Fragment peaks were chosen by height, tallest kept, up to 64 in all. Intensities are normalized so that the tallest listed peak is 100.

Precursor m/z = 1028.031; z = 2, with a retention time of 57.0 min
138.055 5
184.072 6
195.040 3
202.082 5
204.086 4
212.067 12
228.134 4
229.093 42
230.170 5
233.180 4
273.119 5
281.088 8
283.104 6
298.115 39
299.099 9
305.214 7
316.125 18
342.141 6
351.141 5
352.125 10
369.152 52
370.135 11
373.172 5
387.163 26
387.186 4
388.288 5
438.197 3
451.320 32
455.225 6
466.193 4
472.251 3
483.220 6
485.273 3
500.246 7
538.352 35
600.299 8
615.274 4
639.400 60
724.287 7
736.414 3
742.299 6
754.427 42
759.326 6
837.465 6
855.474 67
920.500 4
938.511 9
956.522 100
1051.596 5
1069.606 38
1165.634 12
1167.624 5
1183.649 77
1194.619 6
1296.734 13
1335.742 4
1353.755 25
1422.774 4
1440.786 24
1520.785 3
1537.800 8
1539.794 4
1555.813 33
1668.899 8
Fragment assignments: 451.320 [y1 +K(+304.21)] | 538.352 [y2 +S] | 639.400 [y3 +T] | 754.427 [y4 +D] | 855.474 [y5 +T] | 956.522 [y6 +T] | 1069.606 [y7 +L] | 1183.649 [y8 +N] | 1296.734 [y9 +I] | 1353.755 [y10 +G] | 1440.786 [y11 +S] | 1555.813 [y12 +D] | 1668.899 [y13 +I] | 229.093 [b2 +NN] | 316.125 [b3 +S] | 387.163 [b4 +A] | 500.246 [b5 +I] | 615.274 [b6 +D] | 759.326 [b8 +SG] | 736.414 [y4-H2O] | 837.465 [y5-H2O] | 938.511 [y6-H2O] | 1051.596 [y7-H2O] | 1165.634 [y8-H2O] | 1335.742 [y10-H2O] | 1422.774 [y11-H2O] | 1537.800 [y12-H2O] | 212.067 [b2-NH3] | 298.115 [b3-H2O] | 299.099 [b3-NH3] | 369.152 [b4-H2O] | 370.135 [b4-NH3] | 483.220 [b5-NH3] | 742.299 [b8-NH3] | 472.251 [a5] | 184.072 [internal NS-H2O] | 202.082 [internal NS] | 228.134 [internal IN] | 273.119 [internal NSA] | 373.172 [internal IDSG] | 387.186 [internal SAID] | 305.214 [tag ion]
Peptide matches:
  NNSAIDSGINLTTDTSK(+304.21) | 0.99
Chemical formula: C78[13C]7H144N22[15N]2O34
Calculated monoisotopic mass: 2054.0452 Da
Bond coverage: 15 of 16
Organism: Rattus norvegicus

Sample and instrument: Species of origin: Rattus norvegicus. Recorded for this sample: material: hippocampus; time: aged (70 weeks old at start); tmt mix: ethanol gavage and water gavage rats; fraction: 14. Peptides were generated by digestion with trypsin. The measurements were made on Q Exactive HF.